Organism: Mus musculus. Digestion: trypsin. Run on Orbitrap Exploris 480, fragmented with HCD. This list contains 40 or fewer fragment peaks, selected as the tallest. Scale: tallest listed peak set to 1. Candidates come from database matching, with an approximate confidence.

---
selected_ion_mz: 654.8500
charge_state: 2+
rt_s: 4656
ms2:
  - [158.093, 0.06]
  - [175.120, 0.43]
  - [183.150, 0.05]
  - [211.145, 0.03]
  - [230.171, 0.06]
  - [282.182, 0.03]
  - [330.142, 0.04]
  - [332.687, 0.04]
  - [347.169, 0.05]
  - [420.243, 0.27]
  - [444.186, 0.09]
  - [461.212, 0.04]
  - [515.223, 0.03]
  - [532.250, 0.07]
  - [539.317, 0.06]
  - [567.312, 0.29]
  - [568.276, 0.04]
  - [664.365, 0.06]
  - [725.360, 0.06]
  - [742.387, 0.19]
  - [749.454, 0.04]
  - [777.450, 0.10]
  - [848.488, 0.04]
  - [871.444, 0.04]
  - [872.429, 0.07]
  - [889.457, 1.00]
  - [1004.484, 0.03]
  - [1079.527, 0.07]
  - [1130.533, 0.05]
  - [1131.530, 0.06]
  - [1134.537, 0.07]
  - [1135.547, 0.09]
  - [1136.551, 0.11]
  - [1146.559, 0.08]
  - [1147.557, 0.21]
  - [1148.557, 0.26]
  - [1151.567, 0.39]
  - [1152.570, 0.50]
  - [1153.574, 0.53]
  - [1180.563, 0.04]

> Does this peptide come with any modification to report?
Yes, this peptide carries a TMTpro tag on the N-terminus.

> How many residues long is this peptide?
Length: 9 residues.

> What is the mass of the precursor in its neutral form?
M = (m/z − 1.00728) × 2 = 1307.685 Da.

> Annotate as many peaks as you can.
889.457 (y8), 175.120 (y1), 567.312 (b2), 420.243 (b1), 742.387 (y7), 777.450 (b4), 444.186 (y4-NH3), 872.429 (y8-NH3), 532.250 (y5), 158.093 (y1-NH3), 539.317 (a2), 725.360 (y7-NH3), 664.365 (b3), 183.150 (int PI-CO), 347.169 (y3), 749.454 (a4), 848.488 (b5), 461.212 (y4), 568.276 (int PIANGD), 330.142 (y3-NH3), 871.444 (y8-H2O), 515.223 (y5-NH3), 282.182 (int PIA), 211.145 (int PI)

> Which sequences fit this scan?
(+304.21)-DFPIANGDR [near certain]

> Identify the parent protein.
Carbonic anhydrase 2 (Ca2, P00920), residues 19 to 27; the same sequence is also encoded elsewhere (other genes: 1).

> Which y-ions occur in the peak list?
y1, y3, y4, y5, y7 and y8.

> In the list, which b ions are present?
b1, b2, b3, b4 and b5.

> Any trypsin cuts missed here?
Missed sites: 0.